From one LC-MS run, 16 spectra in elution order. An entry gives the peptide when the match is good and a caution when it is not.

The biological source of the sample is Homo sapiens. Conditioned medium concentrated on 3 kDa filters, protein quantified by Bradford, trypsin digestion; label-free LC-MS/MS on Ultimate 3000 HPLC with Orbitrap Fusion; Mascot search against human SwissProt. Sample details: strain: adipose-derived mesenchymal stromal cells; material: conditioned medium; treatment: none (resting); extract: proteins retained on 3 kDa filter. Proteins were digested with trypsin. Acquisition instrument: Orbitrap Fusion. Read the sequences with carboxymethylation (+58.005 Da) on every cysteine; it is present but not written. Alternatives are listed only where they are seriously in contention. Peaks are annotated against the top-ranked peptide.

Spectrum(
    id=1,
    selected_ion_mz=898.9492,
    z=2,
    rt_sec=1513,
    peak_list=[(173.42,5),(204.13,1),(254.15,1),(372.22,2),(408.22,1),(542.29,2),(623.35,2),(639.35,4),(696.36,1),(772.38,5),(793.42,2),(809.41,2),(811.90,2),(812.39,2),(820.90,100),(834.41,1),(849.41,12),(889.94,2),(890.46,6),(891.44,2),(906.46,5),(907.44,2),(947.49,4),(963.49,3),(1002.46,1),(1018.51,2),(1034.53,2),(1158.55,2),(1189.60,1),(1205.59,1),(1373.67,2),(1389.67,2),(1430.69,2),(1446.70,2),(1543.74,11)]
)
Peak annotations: 820.90 y(19)^2+, 849.41 y(20)^2+, 1543.74 y(18), 772.38 y(18)^2+, 906.46 y(10), 639.35 y(7), 963.49 y(11), 1389.67 y(16), 372.22 y(4), 812.39 y(19)-NH3^2+, 889.94 parent-H2O^2+, 1034.53 y(12), 542.29 y(6), 809.41 y(9), 1158.55 b(14), 811.90 y(19)-H2O^2+, 1446.70 y(17), 834.41 b(10), 408.22 b(5), 204.13 y(2), 696.36 y(8), 1205.59 y(14), 254.15 b(3)
What it could be:
#1 VGPPGPSGNAGPP(+15.99)GPP(+15.99)GPAGK | 70%
#2 none of these | 30%
Observed mass: 1795.884 Da

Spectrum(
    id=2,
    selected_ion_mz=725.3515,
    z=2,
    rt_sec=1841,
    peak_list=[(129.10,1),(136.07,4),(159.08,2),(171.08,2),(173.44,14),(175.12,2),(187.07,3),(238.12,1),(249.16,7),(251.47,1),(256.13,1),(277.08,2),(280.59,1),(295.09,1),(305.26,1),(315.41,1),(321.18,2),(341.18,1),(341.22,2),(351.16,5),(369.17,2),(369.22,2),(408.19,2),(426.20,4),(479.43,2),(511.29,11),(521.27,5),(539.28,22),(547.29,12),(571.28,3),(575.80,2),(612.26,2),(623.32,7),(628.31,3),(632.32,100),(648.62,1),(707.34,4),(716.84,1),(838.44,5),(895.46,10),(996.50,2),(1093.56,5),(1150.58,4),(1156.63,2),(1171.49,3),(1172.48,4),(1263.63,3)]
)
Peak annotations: 632.32 y(13)^2+, 539.28 int P(+15.99)GPTGL, 547.29 y(11)^2+, 895.46 y(9), 623.32 y(13)-H2O^2+, 1093.56 y(11), 838.44 y(8), 1150.58 y(12), 707.34 b(8)-H2O, 426.20 int P(+15.99)GPTG, 1263.63 y(13), 628.31 y(6), 187.07 b(2), 571.28 y(5), 996.50 y(10), 175.12 y(1), 171.08 int P(+15.99)G, 575.80 y(12)^2+, 612.26 b(7), 159.08 a(2), 716.84 parent-NH3^2+, 256.13 int GPT, 238.12 int GPT-H2O
What it could be:
#1 GEP(+15.99)GPTGLPGPP(+15.99)GER | 70%
#2 none of these | 30%
Observed mass: 1448.688 Da

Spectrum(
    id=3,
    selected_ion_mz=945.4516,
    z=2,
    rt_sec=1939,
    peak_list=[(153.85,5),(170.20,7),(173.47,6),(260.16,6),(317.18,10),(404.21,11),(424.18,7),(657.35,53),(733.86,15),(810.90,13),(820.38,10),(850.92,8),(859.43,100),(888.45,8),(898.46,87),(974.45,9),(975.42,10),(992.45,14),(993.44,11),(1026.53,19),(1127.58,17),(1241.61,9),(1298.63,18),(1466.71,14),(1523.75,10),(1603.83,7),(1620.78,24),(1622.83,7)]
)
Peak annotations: 859.43 y(20)^2+, 898.46 y(10), 657.35 y(7), 1620.78 y(19), 1026.53 y(12), 1298.63 y(15), 1127.58 y(13), 733.86 y(17)^2+, 1466.71 y(17), 992.45 b(12), 810.90 y(19)^2+, 404.21 y(4), 1523.75 y(18), 975.42 b(12)-NH3, 317.18 y(3), 1241.61 y(14), 850.92 y(20)-NH3^2+, 424.18 b(5), 260.16 y(2)
What it could be:
#1 DGPPGPAGNTGAPGSPGVSGP(+15.99)K | 75%
#2 none of these | 25%
Observed mass: 1888.889 Da

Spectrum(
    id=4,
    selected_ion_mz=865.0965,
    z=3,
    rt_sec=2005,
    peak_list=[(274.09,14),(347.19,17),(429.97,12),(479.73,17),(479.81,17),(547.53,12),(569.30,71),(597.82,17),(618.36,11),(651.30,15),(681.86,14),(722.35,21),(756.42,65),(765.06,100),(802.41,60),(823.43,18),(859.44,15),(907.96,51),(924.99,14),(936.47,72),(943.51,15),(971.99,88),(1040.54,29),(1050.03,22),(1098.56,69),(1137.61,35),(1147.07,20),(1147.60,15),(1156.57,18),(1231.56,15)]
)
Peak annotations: 971.99 y(22)^2+, 936.47 y(21)^2+, 569.30 y(11)^2+, 1098.56 y(25)^2+, 907.96 y(20)^2+, 1137.61 y(11), 1040.54 y(10), 1050.03 y(24)^2+, 722.35 b(9), 1147.07 y(26)^2+, 597.82 y(12)^2+, 859.44 y(19)^2+, 1231.56 b(16), 651.30 b(8), 681.86 y(14)^2+
What it could be:
#1 GEGGPPGVAGPPGGSGPAGPP(+15.99)GPQGVKGER | 35%
#2 none of these | 65%
Observed mass: 2592.268 Da

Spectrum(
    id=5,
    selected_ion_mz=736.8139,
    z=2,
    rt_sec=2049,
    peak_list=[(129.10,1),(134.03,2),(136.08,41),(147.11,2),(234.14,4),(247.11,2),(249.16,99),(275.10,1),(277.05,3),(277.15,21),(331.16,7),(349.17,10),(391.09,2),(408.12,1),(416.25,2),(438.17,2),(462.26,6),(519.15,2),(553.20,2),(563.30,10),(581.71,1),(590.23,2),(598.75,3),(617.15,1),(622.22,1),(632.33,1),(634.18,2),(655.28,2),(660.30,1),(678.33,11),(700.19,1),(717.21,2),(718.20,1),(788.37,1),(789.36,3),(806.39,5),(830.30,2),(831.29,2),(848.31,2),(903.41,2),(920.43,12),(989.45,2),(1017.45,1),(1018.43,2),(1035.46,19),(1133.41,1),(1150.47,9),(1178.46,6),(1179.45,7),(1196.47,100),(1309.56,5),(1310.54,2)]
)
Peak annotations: 1196.47 y(10), 249.16 a(2), 136.08 imm Y, 277.15 b(2), 1035.46 y(9), 920.43 y(8), 678.33 y(6), 563.30 y(5), 349.17 y(3), 331.16 y(3)-H2O, 1179.45 y(10)-NH3, 1178.46 y(10)-H2O, 462.26 y(4), 806.39 y(7), 1309.56 y(11), 234.14 y(2), 789.36 y(7)-NH3, 598.75 y(10)^2+, 277.05 int CD, 553.20 b(4), 655.28 y(11)^2+, 438.17 b(3), 590.23 y(10)-NH3^2+, 147.11 y(1), 903.41 y(8)-NH3, 391.09 int CDN, 519.15 int CDNQ, 247.11 int IC-CO, 1018.43 y(9)-NH3, 129.10 y(1)-H2O, 1017.45 y(9)-H2O, 275.10 int IC, 788.37 y(7)-H2O
What it could be:
#1 YICDNQDTIS(+27.99)SK | 85%
#2 none of these | 15%
Calculated monoisotopic mass: 1471.6137 Da
Error: -0.3 ppm
Intensity explained: 91%
Backbone bonds with an ion: 11 of 11
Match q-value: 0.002
From protein: Albumin (ALB, P02769)
Observed mass: 1471.613 Da

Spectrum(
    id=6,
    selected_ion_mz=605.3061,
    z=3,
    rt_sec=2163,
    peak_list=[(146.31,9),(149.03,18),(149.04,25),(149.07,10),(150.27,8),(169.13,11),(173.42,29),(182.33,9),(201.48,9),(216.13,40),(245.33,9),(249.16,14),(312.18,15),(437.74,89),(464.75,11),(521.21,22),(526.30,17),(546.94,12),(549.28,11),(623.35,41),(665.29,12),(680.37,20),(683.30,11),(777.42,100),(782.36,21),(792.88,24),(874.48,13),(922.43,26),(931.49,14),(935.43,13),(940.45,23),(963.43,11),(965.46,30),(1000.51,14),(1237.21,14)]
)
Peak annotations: 777.42 y(9), 437.74 y(10)^2+, 623.35 y(7), 922.43 b(11)-H2O, 940.45 b(11), 680.37 y(8), 526.30 y(6), 312.18 y(7)^2+, 931.49 y(11), 1000.51 y(12)-H2O, 874.48 y(10), 665.29 b(8)-H2O, 683.30 b(8)
What it could be:
#1 TGP(+15.99)P(+15.99)GPSGISGPPGPPGPAGK | 20%
#2 TGPP(+15.99)GP(+15.99)SGISGPPGPPGPAGK | 20%
#3 none of these | 60%
The site of the modification is ambiguous.
Observed mass: 1812.896 Da

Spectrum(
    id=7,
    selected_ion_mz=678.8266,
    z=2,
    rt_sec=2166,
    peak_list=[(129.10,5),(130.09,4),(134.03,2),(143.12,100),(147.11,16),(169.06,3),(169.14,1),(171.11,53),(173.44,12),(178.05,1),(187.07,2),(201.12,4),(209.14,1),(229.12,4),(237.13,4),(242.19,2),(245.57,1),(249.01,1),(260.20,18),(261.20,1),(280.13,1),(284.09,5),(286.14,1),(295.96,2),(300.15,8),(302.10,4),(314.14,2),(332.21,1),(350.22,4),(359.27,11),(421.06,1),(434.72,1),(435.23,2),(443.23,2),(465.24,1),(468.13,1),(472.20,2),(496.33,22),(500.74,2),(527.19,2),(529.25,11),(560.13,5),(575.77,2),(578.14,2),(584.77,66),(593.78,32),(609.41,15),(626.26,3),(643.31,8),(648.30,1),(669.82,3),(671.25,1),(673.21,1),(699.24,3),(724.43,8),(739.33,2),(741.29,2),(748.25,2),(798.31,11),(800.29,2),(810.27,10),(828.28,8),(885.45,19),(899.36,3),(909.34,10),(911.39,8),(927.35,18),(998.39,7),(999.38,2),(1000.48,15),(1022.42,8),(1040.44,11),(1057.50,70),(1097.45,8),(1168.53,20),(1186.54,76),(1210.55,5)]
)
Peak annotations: 143.12 a(2), 1186.54 y(10), 1057.50 y(9), 584.77 y(10)-H2O^2+, 171.11 b(2), 593.78 y(10)^2+, 496.33 y(4), 1168.53 y(10)-H2O, 885.45 y(7), 260.20 y(2), 147.11 y(1), 609.41 y(5), 1000.48 y(8), 359.27 y(3), 529.25 y(9)^2+, 643.31 y(11)^2+, 724.43 y(6), 300.15 b(3), 1097.45 b(10), 998.39 b(9), 129.10 y(1)-H2O, 284.09 int EGD-H2O, 1210.55 b(11), 350.22 int IHV, 130.09 y(1)-NH3, 229.12 int VE, 201.12 int VE-CO, 302.10 int EGD, 237.13 int HV, 169.06 int EG-H2O, 669.82 parent-H2O^2+, 472.20 b(5), 500.74 y(8)^2+, 443.23 y(7)^2+, 748.25 b(7), 527.19 int CDIH, 242.19 y(2)-H2O, 187.07 int EG, 465.24 int DIHV, 209.14 int HV-CO, 286.14 int VEG
What it could be:
#1 AVEGDCDIHVLK | 99%
Calculated monoisotopic mass: 1355.6391 Da
Error: -0.3 ppm
Intensity explained: 82%
Backbone bonds with an ion: 11 of 11
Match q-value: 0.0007
From protein: Alpha-2-HS-glycoprotein (AHSG, P12763)
Observed mass: 1355.639 Da

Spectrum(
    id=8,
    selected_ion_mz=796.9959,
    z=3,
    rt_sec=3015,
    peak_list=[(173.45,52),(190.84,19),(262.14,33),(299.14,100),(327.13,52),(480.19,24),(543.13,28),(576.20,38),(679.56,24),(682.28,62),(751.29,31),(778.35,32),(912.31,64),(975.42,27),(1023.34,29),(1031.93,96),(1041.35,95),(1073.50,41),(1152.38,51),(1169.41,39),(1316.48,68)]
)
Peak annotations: 299.14 a(2), 1031.93 y(17)^2+, 1041.35 y(8), 1316.48 y(10), 912.31 y(7), 327.13 b(2), 1152.38 y(9)-NH3, 1073.50 b(9), 1169.41 y(9), 576.20 y(9)-H2O^2+, 262.14 y(2), 751.29 y(6), 1023.34 y(8)-H2O
What it could be:
#1 YYANKYNGVFQECCQAEDK | 90%
Calculated monoisotopic mass: 2387.9675 Da
Error: -0.7 ppm
Intensity explained: 73%
Backbone bonds with an ion: 7 of 18
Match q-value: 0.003
From protein: Albumin (ALB, P02769)
Observed mass: 2387.966 Da

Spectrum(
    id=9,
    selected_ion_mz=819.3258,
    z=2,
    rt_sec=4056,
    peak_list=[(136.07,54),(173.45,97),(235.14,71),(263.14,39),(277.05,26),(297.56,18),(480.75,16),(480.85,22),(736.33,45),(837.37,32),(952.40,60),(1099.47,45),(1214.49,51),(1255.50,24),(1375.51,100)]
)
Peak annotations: 1375.51 y(11), 235.14 a(2), 952.40 y(8), 136.07 imm Y, 1214.49 y(10), 1099.47 y(9), 736.33 y(6), 263.14 b(2), 837.37 y(7), 277.05 int CD
What it could be:
#1 VYCDFS(+27.99)TGETCIR | 90%
Calculated monoisotopic mass: 1636.6385 Da
Error: -0.9 ppm
Intensity explained: 75%
Backbone bonds with an ion: 6 of 12
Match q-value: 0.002
From protein: Collagen alpha-2(I) chain (COL1A2, P08123)
Observed mass: 1636.637 Da

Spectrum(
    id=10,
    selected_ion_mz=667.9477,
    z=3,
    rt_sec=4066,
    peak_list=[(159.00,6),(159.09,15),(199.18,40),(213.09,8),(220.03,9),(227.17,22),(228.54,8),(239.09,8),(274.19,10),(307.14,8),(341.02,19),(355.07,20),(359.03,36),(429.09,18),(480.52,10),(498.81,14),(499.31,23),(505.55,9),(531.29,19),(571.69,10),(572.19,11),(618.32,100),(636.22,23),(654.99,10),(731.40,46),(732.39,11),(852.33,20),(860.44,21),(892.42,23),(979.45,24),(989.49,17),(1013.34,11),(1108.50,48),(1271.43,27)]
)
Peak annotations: 618.32 y(5), 731.40 y(6), 1271.43 b(11), 636.22 b(11)^2+, 860.44 y(7), 852.33 b(8), 531.29 y(4), 989.49 y(8), 572.19 b(10)^2+ isotope, 1013.34 b(9), 571.69 b(10)^2+, 274.19 y(2), 213.09 b(2)
What it could be:
#1 N(+0.98)PCHNGGLCEEISQEVR | 70%
#2 NPCHN(+0.98)GGLCEEISQEVR | 25%
The site of the modification is ambiguous.
From protein: Lactadherin (MFGE8, Q08431)
Observed mass: 2000.821 Da

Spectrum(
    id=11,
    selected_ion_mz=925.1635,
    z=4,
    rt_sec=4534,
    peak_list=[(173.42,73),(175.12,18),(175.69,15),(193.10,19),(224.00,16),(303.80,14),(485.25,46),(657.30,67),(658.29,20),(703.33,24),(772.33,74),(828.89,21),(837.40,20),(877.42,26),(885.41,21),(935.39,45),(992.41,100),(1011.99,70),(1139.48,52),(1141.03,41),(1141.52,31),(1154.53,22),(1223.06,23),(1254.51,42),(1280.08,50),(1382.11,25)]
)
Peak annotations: 992.41 y(8), 772.33 y(6), 1011.99 b(23)^2+, 657.30 y(5), 1139.48 y(9), 1280.08 b(29)^2+, 485.25 y(3), 935.39 y(7), 1254.51 y(10), 1141.03 b(27)^2+, 877.42 b(20)^2+, 1382.11 b(31)^2+, 703.33 b(16)^2+, 1154.53 b(13), 828.89 b(19)^2+, 175.12 y(1)
What it could be:
#1 GPQGHQGPAGPP(+15.99)GPPGPPGPP(+15.99)GVSGGGYDFGYDGDFYR | 25%
#2 none of these | 75%
Observed mass: 3696.625 Da

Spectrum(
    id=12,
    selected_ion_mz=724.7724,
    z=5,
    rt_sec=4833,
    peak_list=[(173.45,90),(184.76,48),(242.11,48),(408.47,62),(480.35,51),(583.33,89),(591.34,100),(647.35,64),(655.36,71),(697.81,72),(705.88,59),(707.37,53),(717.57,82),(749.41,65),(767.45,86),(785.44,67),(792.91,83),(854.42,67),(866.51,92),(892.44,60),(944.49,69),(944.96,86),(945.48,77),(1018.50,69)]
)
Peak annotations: 591.34 y(11)^2+, 866.51 y(8), 583.33 y(5), 767.45 y(7), 792.91 y(15)^2+, 655.36 y(12)^2+, 944.49 b(17)^2+, 749.41 y(14)^2+, 705.88 y(13)^2+, 242.11 b(3)-H2O
What it could be:
#1 ATSIVKWISKQQNCQGGFSSTQDTVVALHALSR isolated at M+1 | 80%
#2 ATSIVKWISKQQN(+0.98)CQGGFSSTQDTVVALHALSR | 5%
#3 none of these | 15%
Either deamidation, or the instrument picked a heavier isotope.
From protein: Alpha-2-macroglobulin (A2M, Q7SIH1)
Observed mass: 3618.826 Da (M+1 peak)

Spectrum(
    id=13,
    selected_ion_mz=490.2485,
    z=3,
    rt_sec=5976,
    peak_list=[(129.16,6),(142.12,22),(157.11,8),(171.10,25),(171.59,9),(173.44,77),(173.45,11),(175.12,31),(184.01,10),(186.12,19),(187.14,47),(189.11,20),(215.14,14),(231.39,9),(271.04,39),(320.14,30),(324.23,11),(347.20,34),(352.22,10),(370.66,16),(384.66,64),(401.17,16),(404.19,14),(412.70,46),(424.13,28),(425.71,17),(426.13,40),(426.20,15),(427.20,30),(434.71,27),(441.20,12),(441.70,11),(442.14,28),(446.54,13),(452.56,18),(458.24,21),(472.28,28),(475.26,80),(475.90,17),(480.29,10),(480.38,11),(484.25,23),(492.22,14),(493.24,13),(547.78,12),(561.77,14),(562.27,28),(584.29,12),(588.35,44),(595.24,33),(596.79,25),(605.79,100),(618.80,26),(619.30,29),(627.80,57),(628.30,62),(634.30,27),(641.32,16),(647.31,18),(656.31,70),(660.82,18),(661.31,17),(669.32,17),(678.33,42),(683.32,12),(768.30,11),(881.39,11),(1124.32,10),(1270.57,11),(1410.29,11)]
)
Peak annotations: 475.26 y(4), 628.30 y(11)^2+ isotope, 627.80 y(11)^2+, 187.14 a(2), 588.35 y(5), 678.33 y(12)^2+, 347.20 y(3), 175.12 y(1), 619.30 y(11)-NH3^2+, 434.71 y(7)^2+, 618.80 y(11)-H2O^2+, 484.25 parent-H2O^3+, 458.24 y(4)-NH3, 452.56 y(12)^3+, 669.32 y(12)-H2O^2+, 425.71 y(7)-H2O^2+, 426.20 y(7)-NH3^2+, 215.14 b(2), 492.22 y(8)^2+, 584.29 y(10)^2+, 881.39 b(8), 768.30 b(7), 157.11 y(1)-H2O
What it could be:
#1 LTSALDELLQATR, carrying a calcium ion in place of two protons (+37.947 Da) at an undetermined site | 90%
From protein: Pentraxin-related protein PTX3 (PTX3, P26022)
Observed mass: 1467.724 Da

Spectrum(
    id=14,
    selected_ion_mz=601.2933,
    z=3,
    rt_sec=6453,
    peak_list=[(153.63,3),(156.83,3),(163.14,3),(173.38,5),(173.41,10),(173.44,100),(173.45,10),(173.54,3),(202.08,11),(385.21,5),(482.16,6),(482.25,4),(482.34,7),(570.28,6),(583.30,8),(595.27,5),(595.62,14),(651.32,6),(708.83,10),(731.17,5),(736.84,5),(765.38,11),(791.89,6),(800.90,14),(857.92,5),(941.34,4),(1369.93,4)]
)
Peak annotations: 800.90 y(14)^2+, 595.62 parent-NH3^3+, 765.38 y(13)^2+, 202.08 b(2), 708.83 y(12)^2+, 651.32 y(11)^2+, 791.89 y(14)-H2O^2+, 857.92 y(15)^2+
What it could be:
#1 SNALDIIFQTDLTGQK plus a calcium ion in place of two protons (+37.947 Da), site not determined | 40%
#2 none of these | 60%
Observed mass: 1800.858 Da

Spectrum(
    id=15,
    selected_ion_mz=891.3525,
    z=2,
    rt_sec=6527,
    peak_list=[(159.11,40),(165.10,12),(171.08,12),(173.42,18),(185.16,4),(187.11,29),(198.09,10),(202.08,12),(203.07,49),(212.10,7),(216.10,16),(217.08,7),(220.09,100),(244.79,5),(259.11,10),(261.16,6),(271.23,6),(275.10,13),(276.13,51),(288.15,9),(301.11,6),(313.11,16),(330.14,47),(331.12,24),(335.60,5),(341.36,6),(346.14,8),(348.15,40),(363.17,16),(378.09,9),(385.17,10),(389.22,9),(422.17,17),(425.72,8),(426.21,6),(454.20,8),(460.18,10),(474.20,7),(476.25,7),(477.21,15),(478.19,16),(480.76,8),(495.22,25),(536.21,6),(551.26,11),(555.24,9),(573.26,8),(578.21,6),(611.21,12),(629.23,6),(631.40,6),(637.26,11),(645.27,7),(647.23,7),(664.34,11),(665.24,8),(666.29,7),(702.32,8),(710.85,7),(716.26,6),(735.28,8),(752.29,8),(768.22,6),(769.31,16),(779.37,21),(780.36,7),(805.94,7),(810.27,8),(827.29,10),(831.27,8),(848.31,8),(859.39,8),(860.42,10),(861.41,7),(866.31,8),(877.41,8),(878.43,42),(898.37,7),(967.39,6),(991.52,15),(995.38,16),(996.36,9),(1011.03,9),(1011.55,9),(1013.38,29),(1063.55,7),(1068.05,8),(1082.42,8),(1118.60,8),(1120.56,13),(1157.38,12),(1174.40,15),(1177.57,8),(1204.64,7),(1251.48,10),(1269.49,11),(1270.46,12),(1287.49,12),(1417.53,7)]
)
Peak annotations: 220.09 y(2), 276.13 int FQ, 203.07 y(2)-NH3, 330.14 y(3)-H2O, 348.15 y(3), 159.11 a(2), 187.11 b(2), 1013.38 b(9), 495.22 y(4), 331.12 y(3)-NH3, 422.17 int FCL, 216.10 int QS, 363.17 int FQS, 478.19 y(4)-NH3, 995.38 b(9)-H2O, 769.31 y(6), 477.21 y(4)-H2O, 1174.40 b(10), 275.10 int CL, 202.08 y(2)-H2O, 1270.46 b(11)-NH3, 1287.49 b(11), 1157.38 b(10)-NH3, 1269.49 b(11)-H2O, 385.17 b(4)-H2O, 198.09 int QS-H2O, 288.15 b(3), 378.09 int TDC, 389.22 int LFQ, 996.36 b(9)-NH3, 866.31 b(8), 665.24 b(6), 752.29 b(7), 848.31 b(8)-H2O, 217.08 int TD, 476.25 int LFQS, 1417.53 b(12)-NH3, 898.37 y(7)-H2O, 647.23 b(6)-H2O, 261.16 int LF
What it could be:
#1 SVTDCTSNFCLFQSN | 99%
Calculated monoisotopic mass: 1780.6920 Da
Error: -0.9 ppm
Intensity explained: 59%
Backbone bonds with an ion: 10 of 14
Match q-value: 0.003
From protein: Serotransferrin (TF, Q29443)
Observed mass: 1780.690 Da

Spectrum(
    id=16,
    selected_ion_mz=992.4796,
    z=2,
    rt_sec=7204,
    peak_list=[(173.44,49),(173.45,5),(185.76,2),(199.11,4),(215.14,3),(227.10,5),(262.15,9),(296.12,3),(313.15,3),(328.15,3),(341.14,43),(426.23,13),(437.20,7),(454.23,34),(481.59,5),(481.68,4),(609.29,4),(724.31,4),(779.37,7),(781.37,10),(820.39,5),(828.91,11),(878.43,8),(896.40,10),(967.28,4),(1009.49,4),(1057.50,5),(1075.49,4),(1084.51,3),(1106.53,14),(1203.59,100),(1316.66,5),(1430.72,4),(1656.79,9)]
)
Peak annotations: 1203.59 y(11), 341.14 int PEN, 454.23 int IPEN, 1106.53 y(10), 828.91 y(15)^2+, 781.37 b(7), 896.40 y(8), 1656.79 y(15), 878.43 b(8), 227.10 int PE, 820.39 y(15)-NH3^2+, 1316.66 y(12), 1430.72 y(13), 1009.49 y(9), 199.11 int PE-CO, 609.29 y(5), 724.31 y(6), 328.15 b(3)
What it could be:
#1 (+27.99)-DAIPENLPPLTADFAEDK | 65%
#2 none of these | 35%
Observed mass: 1982.945 Da